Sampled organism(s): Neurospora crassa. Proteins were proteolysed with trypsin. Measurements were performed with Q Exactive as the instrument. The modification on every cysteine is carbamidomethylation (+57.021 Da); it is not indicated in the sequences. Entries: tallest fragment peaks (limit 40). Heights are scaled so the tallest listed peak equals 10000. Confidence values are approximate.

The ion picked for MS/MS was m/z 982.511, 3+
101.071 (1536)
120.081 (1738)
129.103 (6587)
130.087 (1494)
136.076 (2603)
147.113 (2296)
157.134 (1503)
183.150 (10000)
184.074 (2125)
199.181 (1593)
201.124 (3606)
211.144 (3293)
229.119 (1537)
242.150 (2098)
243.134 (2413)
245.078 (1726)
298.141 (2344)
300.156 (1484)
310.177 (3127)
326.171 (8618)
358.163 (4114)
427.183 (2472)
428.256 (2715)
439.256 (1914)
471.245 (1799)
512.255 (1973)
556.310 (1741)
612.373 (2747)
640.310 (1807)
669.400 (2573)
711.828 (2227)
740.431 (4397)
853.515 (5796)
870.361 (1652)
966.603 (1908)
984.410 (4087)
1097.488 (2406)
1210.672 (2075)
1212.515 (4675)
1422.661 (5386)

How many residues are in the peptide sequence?
Its length is 26 residues.

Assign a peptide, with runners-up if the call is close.
ALKDALQIIEDISLPIDINDDQAMYK
ID confidence: secure, 99%

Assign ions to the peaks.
[(101.07, "imm Q"), (129.10, "y1-H2O"), (130.09, "y1-NH3"), (136.08, "imm Y"), (147.11, "y1"), (157.13, "a2"), (183.15, "LP-CO internal"), (201.12, "IS internal"), (211.14, "LP internal"), (229.12, "DI internal"), (242.15, "LQ internal"), (243.13, "IE internal"), (245.08, "ED internal"), (300.16, "DAL internal"), (310.18, "y2"), (326.17, "PID internal"), (358.16, "IED internal"), (428.26, "b4"), (439.26, "LPID internal"), (471.25, "IIED internal"), (512.26, "y4"), (612.37, "b6"), (640.31, "y5"), (711.83, "y12^2"), (740.43, "b7"), (853.52, "b8"), (870.36, "y7"), (966.60, "b9"), (984.41, "y8"), (1097.49, "y9"), (1210.67, "b11"), (1212.52, "y10"), (1422.66, "y12")]

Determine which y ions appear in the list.
y1, y2, y4, y5, y7, y8, y9, y10 and y12.

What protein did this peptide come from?
T-complex protein 1 subunit gamma (NCU01843, F5HG81), residues 128 to 153.

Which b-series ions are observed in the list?
b4, b6, b7, b8, b9 and b11.

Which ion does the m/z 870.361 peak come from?
It is y7 at m/z 870.361: the last 7 residues (DDQAMYK), charge 1+.